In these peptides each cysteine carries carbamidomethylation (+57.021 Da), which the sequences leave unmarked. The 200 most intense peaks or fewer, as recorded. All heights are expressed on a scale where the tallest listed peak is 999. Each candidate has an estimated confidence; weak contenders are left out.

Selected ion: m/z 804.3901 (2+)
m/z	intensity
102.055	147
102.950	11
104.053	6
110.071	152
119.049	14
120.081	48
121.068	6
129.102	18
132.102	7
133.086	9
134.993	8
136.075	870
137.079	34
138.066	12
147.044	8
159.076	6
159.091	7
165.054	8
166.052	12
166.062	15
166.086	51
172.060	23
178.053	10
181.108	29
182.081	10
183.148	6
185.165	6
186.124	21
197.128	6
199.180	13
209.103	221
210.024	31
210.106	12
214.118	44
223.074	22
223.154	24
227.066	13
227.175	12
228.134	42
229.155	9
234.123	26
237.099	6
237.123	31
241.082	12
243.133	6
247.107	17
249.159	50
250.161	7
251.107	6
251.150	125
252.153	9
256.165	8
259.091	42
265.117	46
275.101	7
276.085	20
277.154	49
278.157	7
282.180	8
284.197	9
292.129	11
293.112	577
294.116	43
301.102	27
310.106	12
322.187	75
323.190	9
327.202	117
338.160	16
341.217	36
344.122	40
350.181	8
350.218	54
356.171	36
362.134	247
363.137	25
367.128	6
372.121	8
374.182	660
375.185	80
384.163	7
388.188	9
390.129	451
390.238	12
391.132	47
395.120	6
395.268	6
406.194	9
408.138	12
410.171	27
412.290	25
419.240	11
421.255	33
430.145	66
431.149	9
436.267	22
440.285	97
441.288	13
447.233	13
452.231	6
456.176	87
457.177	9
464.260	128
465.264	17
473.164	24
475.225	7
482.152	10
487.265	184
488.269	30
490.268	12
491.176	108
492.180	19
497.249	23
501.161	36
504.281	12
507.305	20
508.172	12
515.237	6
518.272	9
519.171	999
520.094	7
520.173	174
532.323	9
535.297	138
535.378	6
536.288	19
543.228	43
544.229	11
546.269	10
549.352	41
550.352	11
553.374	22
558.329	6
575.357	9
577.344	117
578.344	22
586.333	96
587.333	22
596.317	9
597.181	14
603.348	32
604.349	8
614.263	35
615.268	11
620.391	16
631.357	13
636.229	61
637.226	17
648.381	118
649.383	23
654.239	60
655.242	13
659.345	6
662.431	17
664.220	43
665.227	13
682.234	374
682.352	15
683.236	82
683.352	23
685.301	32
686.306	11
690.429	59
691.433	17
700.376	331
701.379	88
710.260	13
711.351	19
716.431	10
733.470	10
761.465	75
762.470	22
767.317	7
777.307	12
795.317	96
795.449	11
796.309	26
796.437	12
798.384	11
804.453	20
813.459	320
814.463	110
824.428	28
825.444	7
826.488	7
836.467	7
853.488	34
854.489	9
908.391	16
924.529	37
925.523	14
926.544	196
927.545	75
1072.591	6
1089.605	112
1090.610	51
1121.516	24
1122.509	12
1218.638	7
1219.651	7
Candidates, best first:
* [Gln->pyro-Glu]-QDYEYLINVIHAF (confidence 0.99)
Mods: cyclisation to pyroglutamate on the N-terminus
Formula: C77H106N16O22
Theoretical neutral mass: 1606.7668 Da
Precursor mass error: -0.7 ppm
Share of listed intensity explained: 80%
Cleavages seen: 11 of 12
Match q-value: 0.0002
Residues the ladder does not order: Q1-D2
Peak assignments: imm(E) (102.055) | imm(H) (110.071) | imm(F) (120.081) | imm(Y) (136.075) | imm(Y) 13C (137.079) | y1 (166.086) | internal HA-CO (181.108) | internal NV-CO (186.124) | internal LI-CO (199.180) | internal HA (209.103) | internal HA 13C (210.106) | internal NV (214.118) | internal IH-CO (223.154) | b2 (227.066) | internal LI (227.175) | internal IN (228.134) | y2 (237.123) | internal YL-CO (249.159) | internal YL-CO 13C (250.161) | internal IH (251.150) | internal IH 13C (252.153) | internal YE-CO (265.117) | internal YE-H2O (275.101) | internal YL (277.154) | internal YL 13C (278.157) | internal YE (293.112) | internal YE 13C (294.116) | internal IHA (322.187) | internal IHA 13C (323.190) | internal INV (327.202) | internal LIN (341.217) | internal VIH (350.218) | y3-H2O (356.171) | a3 (362.134) | a3 13C (363.137) | b3-H2O (372.121) | y3 (374.182) | y3 13C (375.185) | internal EYL-H2O (388.188) | b3 (390.129) | internal YLI (390.238) | b3 13C (391.132) | internal EYL (406.194) | internal DYE (408.138) | internal VIHA (421.255) | internal LINV (440.285) | internal LINV 13C (441.288) | internal YEY (456.176) | internal YEY 13C (457.177) | internal NVIH (464.260) | internal NVIH 13C (465.264) | y4 (487.265) | y4 13C (488.269) | a4 (491.176) | a4 13C (492.180) | b4-H2O (501.161) | internal YLIN (504.281) | b4 (519.171) | b4 13C (520.173) | y5 (586.333) | y5 13C (587.333) | a5 (654.239) | a5 13C (655.242) | b5-H2O (664.220) | b5-H2O 13C (665.227) | b5 (682.234) | y11-H2O²⁺ (682.352) | b5 13C (683.236) | y6-NH3 (683.352) | y6 (700.376) | y6 13C (701.379) | a6 (767.317) | b6-H2O (777.307) | b6 (795.317) | y7-NH3 (796.437) | y7 (813.459) | y7 13C (814.463) | y8 (926.544) | y8 13C (927.545) | y9 (1089.605) | y9 13C (1090.610) | b9 (1121.516) | y10 (1218.638) | y10 13C (1219.651)

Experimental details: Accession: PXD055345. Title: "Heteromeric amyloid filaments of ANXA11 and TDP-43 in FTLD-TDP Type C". The sample material stems from Homo sapiens. The sample: material: prefrontal cortex, sarkosyl-insoluble filament extract; clinical group: FTLD-TDP type C; extract: sarkosyl-insoluble, chymotrypsin digest; fraction: 1. Digest: chymotrypsin. Acquisition: HCD on Q Exactive Plus.